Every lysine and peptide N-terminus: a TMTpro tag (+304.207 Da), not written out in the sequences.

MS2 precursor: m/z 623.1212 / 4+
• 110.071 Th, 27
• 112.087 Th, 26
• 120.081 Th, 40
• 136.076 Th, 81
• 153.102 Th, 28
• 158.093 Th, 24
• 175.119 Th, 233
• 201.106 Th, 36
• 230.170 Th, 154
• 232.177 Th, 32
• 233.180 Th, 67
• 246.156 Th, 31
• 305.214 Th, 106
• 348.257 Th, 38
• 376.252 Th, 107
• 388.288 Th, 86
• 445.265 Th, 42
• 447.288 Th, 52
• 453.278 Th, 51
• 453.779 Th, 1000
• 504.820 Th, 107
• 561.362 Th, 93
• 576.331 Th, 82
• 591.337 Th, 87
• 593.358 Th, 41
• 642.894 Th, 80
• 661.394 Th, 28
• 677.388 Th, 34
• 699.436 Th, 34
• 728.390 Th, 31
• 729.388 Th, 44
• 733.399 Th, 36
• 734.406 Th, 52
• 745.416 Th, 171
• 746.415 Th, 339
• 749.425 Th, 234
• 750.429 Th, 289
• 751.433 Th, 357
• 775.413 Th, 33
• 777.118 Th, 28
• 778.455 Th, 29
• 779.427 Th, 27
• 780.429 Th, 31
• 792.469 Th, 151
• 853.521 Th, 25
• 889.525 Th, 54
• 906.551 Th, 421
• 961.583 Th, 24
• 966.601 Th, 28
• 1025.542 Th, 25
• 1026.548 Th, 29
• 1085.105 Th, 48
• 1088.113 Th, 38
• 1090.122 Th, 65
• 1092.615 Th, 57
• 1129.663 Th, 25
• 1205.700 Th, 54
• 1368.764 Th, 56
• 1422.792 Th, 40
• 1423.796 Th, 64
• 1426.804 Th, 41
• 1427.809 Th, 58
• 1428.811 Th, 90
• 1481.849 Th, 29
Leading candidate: AAEKLYLADPMKAR (almost certain, 99%)
Modified residues: only the fixed ones; Formula: C94[13C]21H192N22[15N]6O29S; Error: -4.0 ppm; Intensity explained: 50%; Cleavages seen: 10 of 13; From protein: Signal recognition particle 9 kDa protein (SRP9, P49458); Protein's organism: Homo sapiens; Neutral mass: 2488.456 Da
Peak assignments:
mz,ion
112.087,imm R-NH3
136.076,imm Y
158.093,y1-NH3
175.119,y1
246.156,y2
305.214,cleaved tag
348.257,a1
376.252,b1
445.265,y5-NH3++
447.288,b2
453.779,y5++
504.820,b4++
561.362,b5++
576.331,b3
642.894,b6++
699.436,b7++
792.469,b9++
889.525,y5-NH3
906.551,y5
1092.615,y7
1205.700,y8
1368.764,y9
1481.849,y10

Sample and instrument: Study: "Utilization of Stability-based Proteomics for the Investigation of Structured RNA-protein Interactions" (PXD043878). The sample is from Homo sapiens. LNCaP nuclear lysates treated with RNA ligands; SPROX, TPP or triple helix pulldown; iFASP digestion, TMT 16-plex labelling, offline C18 cleanup; LC-MS/MS on Orbitrap Exploris 480. Sample conditions: strain: LNCaP; material: nuclear lysate. Enzyme: trypsin. Mass spectrometer: Orbitrap Exploris 480. Fragmentation method: HCD.